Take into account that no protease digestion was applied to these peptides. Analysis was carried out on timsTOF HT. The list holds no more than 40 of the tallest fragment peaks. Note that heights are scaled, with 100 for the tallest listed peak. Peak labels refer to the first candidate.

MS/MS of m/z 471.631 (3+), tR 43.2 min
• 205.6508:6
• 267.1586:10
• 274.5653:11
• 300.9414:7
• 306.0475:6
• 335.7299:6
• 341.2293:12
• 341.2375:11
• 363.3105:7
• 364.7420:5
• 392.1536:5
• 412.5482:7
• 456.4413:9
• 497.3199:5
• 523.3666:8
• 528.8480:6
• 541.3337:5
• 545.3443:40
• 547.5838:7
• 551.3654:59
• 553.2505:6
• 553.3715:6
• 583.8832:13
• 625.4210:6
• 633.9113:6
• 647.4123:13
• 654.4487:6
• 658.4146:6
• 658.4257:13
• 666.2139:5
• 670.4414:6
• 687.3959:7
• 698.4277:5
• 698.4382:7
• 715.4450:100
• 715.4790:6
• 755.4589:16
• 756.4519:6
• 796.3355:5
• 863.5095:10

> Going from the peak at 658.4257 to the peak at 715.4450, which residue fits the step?
The distance between the peaks is 57.0193, which fits the residue mass of glycine (G), 57.0215.

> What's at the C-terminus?
That is threonine (T).

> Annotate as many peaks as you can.
545.3443  y5
658.4257  y6
715.4450  y7
341.2293  b3
551.3654  b5
698.4382  b6
755.4589  b7
541.3337  b10++
647.4123  b12++
698.4277  y7-NH3
670.4414  a6

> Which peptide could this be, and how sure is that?
ARLPLFGLGRLVT
Probability correct: 0.99